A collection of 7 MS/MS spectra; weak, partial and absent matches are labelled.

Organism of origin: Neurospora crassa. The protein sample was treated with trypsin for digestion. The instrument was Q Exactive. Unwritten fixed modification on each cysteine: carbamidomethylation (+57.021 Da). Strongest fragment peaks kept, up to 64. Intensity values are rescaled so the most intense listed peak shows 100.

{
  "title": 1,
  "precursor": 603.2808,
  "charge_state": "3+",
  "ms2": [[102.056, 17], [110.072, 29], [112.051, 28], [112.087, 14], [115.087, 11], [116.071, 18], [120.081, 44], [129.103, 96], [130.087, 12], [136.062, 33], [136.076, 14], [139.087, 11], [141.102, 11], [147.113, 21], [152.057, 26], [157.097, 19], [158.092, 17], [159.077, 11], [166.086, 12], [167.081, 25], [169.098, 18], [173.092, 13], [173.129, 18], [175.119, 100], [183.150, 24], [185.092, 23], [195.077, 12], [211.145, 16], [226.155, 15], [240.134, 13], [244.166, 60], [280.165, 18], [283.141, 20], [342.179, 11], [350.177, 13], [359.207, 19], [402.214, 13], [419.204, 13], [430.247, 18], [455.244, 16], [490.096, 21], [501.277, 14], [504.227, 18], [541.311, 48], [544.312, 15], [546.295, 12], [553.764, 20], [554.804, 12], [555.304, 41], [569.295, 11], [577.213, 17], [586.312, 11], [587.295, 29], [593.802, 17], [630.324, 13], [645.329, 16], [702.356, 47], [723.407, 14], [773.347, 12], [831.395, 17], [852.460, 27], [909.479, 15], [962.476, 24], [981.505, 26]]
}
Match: SRS[+79.9663]PSPLTAEGGSAAPSR
Estimated confidence: about even, 45%
Next best: SRSPS[+79.9663]PLTAEGGSAAPSR - less likely, 20%; S[+79.9663]RSPSPLTAEGGSAAPSR - less likely, 15%; another sequence or form - less likely, 20%
The doubt is over which residue is modified.
What each peak is (top candidate):
Imm-E	102.056
Imm-R-17	112.087
y1-17	158.092
y1	175.119
y3-17	342.179
y3	359.207
y4	430.247
y5	501.277
b5-18	577.213
y7	645.329
y8	702.356
y9	831.395

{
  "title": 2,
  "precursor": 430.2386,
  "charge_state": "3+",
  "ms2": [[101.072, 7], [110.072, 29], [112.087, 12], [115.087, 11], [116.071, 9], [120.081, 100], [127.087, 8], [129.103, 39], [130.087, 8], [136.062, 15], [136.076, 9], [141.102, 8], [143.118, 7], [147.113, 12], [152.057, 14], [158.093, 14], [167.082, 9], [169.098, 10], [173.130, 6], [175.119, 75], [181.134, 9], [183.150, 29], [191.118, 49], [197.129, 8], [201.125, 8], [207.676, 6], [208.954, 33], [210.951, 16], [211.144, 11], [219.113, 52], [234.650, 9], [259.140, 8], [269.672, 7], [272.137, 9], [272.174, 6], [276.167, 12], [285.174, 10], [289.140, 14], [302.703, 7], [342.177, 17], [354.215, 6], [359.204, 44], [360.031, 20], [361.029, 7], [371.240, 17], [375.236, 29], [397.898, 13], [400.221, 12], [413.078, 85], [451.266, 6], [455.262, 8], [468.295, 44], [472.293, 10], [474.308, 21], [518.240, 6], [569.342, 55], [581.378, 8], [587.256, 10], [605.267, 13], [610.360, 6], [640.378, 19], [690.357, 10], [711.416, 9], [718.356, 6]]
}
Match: KSTT[+79.9663]PILPPVR
Estimated confidence: more likely than not, 65%
Next best: KS[+79.9663]TTPILPPVR - less likely, 20%; KST[+79.9663]TPILPPVR - less likely, 15%
The doubt is over which residue is modified.
What each peak is (top candidate):
Imm-R-17	112.087
y1-17	158.093
y1	175.119
y4(2+)	234.650
y3-17	354.215
y3	371.240
b4-98	400.221
y4-17	451.266
y4	468.295
y5	581.378
b6-98	610.360

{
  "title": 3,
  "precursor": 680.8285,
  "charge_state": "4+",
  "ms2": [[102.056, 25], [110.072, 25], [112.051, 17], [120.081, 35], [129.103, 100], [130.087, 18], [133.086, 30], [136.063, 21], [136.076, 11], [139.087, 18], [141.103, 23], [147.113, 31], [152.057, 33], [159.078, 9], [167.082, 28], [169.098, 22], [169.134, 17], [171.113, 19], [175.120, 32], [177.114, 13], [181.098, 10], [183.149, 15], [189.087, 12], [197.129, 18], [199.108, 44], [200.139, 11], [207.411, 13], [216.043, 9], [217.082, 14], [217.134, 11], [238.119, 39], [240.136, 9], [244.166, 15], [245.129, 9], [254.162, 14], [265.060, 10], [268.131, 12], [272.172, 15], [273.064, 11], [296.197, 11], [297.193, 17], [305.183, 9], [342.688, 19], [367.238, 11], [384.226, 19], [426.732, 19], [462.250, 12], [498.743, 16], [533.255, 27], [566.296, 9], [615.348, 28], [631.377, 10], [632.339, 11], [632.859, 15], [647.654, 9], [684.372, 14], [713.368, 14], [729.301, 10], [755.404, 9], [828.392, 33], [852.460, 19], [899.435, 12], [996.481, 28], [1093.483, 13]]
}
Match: KTAT[+79.9663]PAEEAEPAKPVVAPAS[+79.9663]PENKK
Estimated confidence: more likely than not, 80%
Next best: KT[+79.9663]ATPAEEAEPAKPVVAPAS[+79.9663]PENKK - less likely, 10%
The doubt is over which residue is modified.
What each peak is (top candidate):
Imm-E	102.056
y1-18	129.103
y1-17	130.087
y1	147.113
y6-98(2+)	342.688
b4-98	384.226
y8-98(2+)	426.732
y9-98(2+)	462.250
y5	615.348
y6-98	684.372
y7-98	755.404
y8-98	852.460
b21-17(2+)	1093.483

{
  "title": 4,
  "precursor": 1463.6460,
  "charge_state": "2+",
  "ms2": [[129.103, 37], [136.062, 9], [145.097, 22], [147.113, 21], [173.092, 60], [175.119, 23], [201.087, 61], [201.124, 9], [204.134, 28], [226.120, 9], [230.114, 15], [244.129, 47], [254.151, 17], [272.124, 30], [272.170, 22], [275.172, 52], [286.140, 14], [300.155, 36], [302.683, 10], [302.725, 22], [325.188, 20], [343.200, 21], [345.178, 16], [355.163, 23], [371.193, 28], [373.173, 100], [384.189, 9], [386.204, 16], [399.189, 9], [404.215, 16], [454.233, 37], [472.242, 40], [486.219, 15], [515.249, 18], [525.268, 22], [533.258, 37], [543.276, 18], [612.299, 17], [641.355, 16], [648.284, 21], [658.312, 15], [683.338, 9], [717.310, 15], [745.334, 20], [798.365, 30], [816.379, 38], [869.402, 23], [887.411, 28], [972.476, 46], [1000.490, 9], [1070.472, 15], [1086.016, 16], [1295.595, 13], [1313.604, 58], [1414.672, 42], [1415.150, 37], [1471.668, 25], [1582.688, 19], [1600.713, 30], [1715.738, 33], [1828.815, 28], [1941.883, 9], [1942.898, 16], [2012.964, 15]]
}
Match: TAAEVADSAALLDEGTPEDRVS[+79.9663]DEEAGK
Estimated confidence: almost certain, 99%
Next best: none close
What each peak is:
y1-18	129.103
a2	145.097
y1	147.113
b2	173.092
internal-AE	201.087
y2	204.134
b3-18	226.120
internal-SAA	230.114
b3	244.129
internal-AAE	272.124
y3	275.172
internal-VAD	286.140
internal-AEV	300.155
internal-SAAL	343.200
a4	345.178
b4-18	355.163
internal-AAEV	371.193
b4	373.173
y4-18	386.204
y4	404.215
b5-18	454.233
b5	472.242
y5-18	515.249
b6-18	525.268
y5	533.258
b6	543.276
y6	648.284
b7	658.312
y7-98	717.310
b8	745.334
b9-18	798.365
b9	816.379
b10-18	869.402
b10	887.411
y9-98	972.476
b11	1000.490
y21-98(2+)	1086.016
y12-98	1313.604
b15	1414.672
y14-98	1471.668
y15-98	1600.713
y16-98	1715.738
y17-98	1828.815
y18-98	1941.883
y18-98 M+1	1942.898
b20	2012.964

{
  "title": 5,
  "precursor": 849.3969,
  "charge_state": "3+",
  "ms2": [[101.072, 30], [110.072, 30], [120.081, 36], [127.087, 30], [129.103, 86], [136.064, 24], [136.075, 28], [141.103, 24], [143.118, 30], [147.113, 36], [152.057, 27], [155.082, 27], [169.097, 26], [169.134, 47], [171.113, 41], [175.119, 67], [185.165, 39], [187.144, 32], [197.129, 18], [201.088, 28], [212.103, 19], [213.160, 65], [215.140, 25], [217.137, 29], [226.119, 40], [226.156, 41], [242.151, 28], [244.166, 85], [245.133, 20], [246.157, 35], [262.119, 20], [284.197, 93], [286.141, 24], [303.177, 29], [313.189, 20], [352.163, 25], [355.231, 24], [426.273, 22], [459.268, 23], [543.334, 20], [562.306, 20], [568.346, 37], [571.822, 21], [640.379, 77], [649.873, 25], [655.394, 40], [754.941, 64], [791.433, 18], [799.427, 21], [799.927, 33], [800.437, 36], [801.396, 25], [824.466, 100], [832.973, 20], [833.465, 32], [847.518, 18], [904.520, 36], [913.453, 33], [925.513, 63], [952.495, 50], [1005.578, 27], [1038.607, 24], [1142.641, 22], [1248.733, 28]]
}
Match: LTGTS[+79.9663]PM[+15.9949]SS[+79.9663]PIRPGYGKPSPLAR
Estimated confidence: about even, 55%
Next best: LTGTS[+79.9663]PM[+15.9949]S[+79.9663]SPIRPGYGKPSPLAR - less likely, 15%; LTGT[+79.9663]SPM[+15.9949]SS[+79.9663]PIRPGYGKPSPLAR - less likely, 10%; another sequence or form - less likely, 20%
The doubt is over which residue is modified.
What each peak is (top candidate):
Imm-Y	136.075
y1	175.119
a2	187.144
b2-18	197.129
b2	215.140
a3	244.166
y2	246.157
internal-KPS	313.189
y11(2+)	571.822
y6	640.379
y12(2+)	649.873
y14(2+)	754.941
y16-98(2+)	832.973
y11	1142.641

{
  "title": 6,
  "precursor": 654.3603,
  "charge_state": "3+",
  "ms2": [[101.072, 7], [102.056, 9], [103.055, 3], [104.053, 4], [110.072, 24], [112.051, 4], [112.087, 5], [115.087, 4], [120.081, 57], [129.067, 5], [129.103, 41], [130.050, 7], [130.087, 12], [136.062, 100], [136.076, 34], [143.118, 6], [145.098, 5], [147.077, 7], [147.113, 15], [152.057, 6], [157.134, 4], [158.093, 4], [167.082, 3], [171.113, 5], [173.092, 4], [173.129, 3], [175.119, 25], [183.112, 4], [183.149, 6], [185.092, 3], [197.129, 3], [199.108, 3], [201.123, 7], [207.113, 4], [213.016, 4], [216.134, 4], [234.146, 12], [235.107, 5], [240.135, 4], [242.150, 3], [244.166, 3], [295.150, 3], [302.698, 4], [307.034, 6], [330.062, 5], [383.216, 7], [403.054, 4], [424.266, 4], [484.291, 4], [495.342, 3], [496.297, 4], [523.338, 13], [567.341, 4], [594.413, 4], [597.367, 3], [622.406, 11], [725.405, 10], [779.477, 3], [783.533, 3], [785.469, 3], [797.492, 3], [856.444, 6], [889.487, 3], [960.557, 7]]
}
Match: RGPLVVYSAETDGKDLIK
Estimated confidence: highly likely, 90%
Next best: none close
What each peak is:
Imm-E	102.056
Imm-R-17	112.087
y1-18	129.103
y1-17	130.087
Imm-Y	136.076
y1	147.113
b6-18(2+)	302.698
b4	424.266
a5	495.342
b5	523.338
a6	594.413
b6	622.406
b7	785.469
y8	889.487

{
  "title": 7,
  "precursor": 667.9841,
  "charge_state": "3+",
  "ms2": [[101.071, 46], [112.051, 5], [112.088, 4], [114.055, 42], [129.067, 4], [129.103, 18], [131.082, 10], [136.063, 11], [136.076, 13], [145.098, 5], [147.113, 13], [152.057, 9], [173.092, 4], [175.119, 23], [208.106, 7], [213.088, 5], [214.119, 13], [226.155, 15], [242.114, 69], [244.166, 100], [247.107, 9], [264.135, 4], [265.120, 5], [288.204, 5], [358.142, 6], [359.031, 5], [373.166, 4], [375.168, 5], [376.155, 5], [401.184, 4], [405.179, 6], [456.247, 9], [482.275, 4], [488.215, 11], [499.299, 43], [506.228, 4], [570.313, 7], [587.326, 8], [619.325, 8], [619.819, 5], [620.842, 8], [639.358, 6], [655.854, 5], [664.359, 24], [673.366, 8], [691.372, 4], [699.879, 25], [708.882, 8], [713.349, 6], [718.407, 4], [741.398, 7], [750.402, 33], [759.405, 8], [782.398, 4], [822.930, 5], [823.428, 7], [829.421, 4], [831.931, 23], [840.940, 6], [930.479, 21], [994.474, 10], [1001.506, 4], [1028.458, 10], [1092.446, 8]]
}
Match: [+42.0106]-AQYTASTGSSLRAS[+79.9663]PNLR
Estimated confidence: highly likely, 90%
Next best: none close
What each peak is:
Imm-Q	101.071
Imm-R-17	112.088
b1	114.055
Imm-Y	136.076
internal-TA-28	145.098
internal-TA	173.092
y1	175.119
a2	214.119
b2	242.114
internal-YT-18	247.107
internal-YT	265.120
y2	288.204
b3	405.179
y4-17	482.275
b4-18	488.215
y4	499.299
b4	506.228
y11-98(2+)	570.313
y12-98(2+)	620.842
y6-98	639.358
y13-98(2+)	664.359
y14-98(2+)	699.879
y13(2+)	713.349
y15-98(2+)	750.402
y16-98(2+)	831.931